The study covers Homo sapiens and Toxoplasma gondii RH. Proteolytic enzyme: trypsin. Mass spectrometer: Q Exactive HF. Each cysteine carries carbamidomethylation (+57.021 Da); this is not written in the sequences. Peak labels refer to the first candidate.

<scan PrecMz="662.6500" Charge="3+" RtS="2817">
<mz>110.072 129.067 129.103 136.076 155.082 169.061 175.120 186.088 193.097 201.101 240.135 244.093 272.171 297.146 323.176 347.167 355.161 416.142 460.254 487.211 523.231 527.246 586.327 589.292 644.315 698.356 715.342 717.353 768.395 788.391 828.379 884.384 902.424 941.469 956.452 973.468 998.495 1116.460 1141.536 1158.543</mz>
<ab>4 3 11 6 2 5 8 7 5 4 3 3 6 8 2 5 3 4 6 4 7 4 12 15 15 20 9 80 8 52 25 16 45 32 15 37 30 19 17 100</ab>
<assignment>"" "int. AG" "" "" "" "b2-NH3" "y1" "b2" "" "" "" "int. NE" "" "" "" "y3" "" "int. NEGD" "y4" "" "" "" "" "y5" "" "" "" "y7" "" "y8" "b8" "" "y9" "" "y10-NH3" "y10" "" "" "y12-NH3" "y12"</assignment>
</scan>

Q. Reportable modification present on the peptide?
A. No.

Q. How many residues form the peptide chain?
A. 20 amino acid residues.

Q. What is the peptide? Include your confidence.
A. GQNEGDVKGQANAGAELGDR 0.99